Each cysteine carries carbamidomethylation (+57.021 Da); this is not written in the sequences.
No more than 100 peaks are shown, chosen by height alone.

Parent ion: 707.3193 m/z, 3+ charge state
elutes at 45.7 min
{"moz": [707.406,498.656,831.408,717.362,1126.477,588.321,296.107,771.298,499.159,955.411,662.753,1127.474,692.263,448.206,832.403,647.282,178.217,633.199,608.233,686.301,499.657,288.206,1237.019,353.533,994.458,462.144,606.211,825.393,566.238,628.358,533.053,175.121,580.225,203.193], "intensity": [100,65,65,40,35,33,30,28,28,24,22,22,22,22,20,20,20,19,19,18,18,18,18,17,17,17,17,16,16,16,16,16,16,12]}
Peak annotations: 588.32: y5; 717.36: y6 +E; 831.41: y7 +N; 994.46: y8 +Y; 825.39: y14^2+; 608.23: b4; 771.30: b5 +Y; 955.41: b7 +LA; 1126.48: b9 +NG; 296.11: a2; 1127.47: b9 iso1
Interpretation: CYFHYLANGYNENNGRK, probability 0.99
Mods: only the fixed ones
Elemental formula: C93H130N28O28S
Calculated monoisotopic mass: 2118.9330 Da
Matched intensity: 37%
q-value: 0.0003
Precursor neutral mass: 2118.936 Da
Order not fixed by the main ion series: C1-F3, L6-A7, N8-G9, N13-K17

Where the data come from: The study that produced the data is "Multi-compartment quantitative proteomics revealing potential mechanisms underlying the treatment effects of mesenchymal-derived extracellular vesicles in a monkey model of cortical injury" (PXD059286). Organism: Macaca mulatta. Conditions of this sample: material: depleted plasma; health: cortical injury of primary motor cortex; time: 14 days after injury (before second infusion). The digestion used trypsin. Precursors were fragmented using HCD; instrument: Orbitrap Fusion Lumos.